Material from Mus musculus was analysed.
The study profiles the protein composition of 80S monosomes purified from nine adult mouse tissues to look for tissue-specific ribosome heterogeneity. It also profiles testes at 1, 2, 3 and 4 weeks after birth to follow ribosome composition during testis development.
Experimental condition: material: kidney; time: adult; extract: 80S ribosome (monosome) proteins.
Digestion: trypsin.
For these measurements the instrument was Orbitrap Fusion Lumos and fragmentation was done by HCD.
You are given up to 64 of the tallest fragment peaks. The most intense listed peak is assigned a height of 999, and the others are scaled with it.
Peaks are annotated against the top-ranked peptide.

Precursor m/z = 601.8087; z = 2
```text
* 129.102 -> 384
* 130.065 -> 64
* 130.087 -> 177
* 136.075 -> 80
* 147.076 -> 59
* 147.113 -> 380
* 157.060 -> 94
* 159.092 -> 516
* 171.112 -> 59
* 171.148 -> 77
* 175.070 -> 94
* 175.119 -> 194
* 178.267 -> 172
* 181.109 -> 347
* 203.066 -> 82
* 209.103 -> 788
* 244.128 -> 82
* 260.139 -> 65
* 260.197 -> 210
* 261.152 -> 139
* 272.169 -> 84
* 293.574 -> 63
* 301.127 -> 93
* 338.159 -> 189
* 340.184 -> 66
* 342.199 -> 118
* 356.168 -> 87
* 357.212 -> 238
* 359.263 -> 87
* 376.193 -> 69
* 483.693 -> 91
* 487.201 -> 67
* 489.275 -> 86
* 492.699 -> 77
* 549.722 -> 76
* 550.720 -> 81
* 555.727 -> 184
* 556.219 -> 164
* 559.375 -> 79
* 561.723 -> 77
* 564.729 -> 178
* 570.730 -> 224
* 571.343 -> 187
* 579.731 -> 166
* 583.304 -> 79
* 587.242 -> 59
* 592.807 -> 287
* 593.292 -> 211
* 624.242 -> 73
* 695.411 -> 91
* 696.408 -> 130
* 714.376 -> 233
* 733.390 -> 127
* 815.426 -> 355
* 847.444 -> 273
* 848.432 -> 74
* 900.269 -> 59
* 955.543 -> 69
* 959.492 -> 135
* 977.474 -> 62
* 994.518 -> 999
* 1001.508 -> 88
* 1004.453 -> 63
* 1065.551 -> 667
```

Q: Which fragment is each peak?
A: {"175.12": "y1", "181.11": "a2", "209.10": "b2", "301.13": "b5(2+)", "338.16": "b3-H2O", "356.17": "b3", "376.19": "y3", "489.28": "y4", "592.81": "p-H2O(2+)", "593.29": "p-NH3(2+)", "733.39": "y6", "847.44": "y7", "977.47": "y8-NH3", "994.52": "y8", "1065.55": "y9"}

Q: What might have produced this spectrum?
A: {"HAFNMLISNR": 0.99}